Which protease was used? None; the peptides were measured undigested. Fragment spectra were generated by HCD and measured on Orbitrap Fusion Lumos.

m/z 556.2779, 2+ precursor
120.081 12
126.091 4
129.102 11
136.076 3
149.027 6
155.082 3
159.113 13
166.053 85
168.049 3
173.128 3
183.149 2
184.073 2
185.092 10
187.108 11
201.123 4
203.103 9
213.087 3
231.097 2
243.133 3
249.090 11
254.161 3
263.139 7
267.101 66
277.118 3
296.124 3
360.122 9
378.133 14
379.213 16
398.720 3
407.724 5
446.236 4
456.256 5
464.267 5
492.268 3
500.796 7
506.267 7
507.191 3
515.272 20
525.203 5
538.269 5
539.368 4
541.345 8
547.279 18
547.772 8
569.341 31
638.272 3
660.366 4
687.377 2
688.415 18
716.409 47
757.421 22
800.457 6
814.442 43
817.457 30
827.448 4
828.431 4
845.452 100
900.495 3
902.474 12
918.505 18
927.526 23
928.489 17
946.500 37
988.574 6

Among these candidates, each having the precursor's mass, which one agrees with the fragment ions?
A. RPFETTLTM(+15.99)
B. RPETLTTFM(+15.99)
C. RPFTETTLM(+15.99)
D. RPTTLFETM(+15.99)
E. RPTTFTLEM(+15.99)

Answer D: RPTTLFETM(+15.99). Match counts for b and y ions: 5 for A, 3 for B, 3 for C, 8 for D and 5 for E.

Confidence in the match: secure
What each peak is: imm(F) = 120.081, y1 = 166.053, y2-CH4SO = 203.103, int ET-H2O = 213.087, int ET = 231.097, y2-H2O = 249.090, b2 = 254.161, y2 = 267.101, int FE = 277.118, y3-H2O = 378.133, b4 = 456.256, y4-H2O = 525.203, a5 = 541.345, b5 = 569.341, a6 = 688.415, b6 = 716.409, a7 = 817.457, b7-H2O = 827.448, b7-NH3 = 828.431, b7 = 845.452, a8 = 918.505, b8-H2O = 928.489, b8 = 946.500